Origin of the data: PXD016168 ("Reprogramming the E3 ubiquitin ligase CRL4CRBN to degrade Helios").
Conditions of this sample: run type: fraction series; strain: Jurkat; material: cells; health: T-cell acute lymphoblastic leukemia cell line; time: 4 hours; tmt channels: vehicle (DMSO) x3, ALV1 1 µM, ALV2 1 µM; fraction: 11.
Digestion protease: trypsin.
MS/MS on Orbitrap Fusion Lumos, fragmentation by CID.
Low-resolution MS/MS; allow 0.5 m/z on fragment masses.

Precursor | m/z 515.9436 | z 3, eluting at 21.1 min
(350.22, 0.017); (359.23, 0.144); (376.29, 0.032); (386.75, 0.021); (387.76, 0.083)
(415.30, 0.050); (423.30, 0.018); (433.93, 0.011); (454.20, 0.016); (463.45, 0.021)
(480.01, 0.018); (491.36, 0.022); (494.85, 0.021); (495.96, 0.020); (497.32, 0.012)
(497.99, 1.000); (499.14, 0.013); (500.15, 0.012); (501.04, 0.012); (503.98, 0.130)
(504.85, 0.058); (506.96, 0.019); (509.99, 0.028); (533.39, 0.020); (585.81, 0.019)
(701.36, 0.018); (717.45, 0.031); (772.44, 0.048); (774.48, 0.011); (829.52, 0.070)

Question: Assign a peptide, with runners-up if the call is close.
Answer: [TMT6plex]-ESPSAAGPEDK[TMT6plex]
Confidence: 99%

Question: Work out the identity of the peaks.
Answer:
376.29,y1+
491.36,y2+
717.45,y4+
774.48,y5+
387.76,y5++
701.36,b5+
772.44,b6+
386.75,b6++
829.52,b7+
509.99,prec-H2O+++

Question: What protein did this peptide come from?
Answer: MAP7 domain-containing protein 1 (MAP7D1, Q3KQU3), residues 516 to 526.

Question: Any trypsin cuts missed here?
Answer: Missed cleavages: none.

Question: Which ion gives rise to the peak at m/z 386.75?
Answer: m/z 386.75: b6++, the first 6 residues (ESPSAA), charge 2+.

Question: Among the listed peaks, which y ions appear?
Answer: y1, y2, y4 and y5.